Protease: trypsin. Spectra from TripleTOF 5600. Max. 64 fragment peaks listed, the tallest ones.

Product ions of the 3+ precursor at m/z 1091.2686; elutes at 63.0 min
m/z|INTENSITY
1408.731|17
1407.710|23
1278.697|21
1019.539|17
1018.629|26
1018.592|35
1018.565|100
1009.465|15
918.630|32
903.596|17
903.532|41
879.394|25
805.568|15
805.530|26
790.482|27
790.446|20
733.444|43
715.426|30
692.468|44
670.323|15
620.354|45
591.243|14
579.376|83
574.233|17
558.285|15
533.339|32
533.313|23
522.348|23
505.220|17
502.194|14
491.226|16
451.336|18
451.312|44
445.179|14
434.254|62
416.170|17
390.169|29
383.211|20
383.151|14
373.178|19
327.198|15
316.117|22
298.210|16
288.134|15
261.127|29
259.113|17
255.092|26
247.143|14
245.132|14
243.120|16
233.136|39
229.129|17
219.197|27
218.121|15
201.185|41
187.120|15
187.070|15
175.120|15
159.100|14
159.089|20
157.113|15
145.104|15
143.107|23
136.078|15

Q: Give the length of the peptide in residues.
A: 24 residues in total.

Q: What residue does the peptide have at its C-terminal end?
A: Lysine (K).

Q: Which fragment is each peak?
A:
| m/z | ion |
|---|---|
| 1018.565 | b7 |
| 579.376 | y3 |
| 434.254 | b1 |
| 620.354 | b3 |
| 692.468 | y4 |
| 451.312 | y1 |
| 733.444 | b4 |
| 903.532 | b6 |
| 918.630 | y6 |
| 715.426 | b4-H2O |
| 805.530 | y5 |
| 533.313 | b2 |
| 522.348 | y2 |
| 1407.710 | b10 |
| 1278.697 | b9 |
| 790.446 | b5 |
| 159.089 | immonium W |
| 298.210 | internal ALL |
| 136.078 | immonium Y |
| 187.070 | internal DA |
| 247.143 | internal VF |

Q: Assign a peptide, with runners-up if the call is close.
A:
1. (+304.21)-EVSIGIDPYEVFQDAEWALLIGAK(+304.21) (0.99)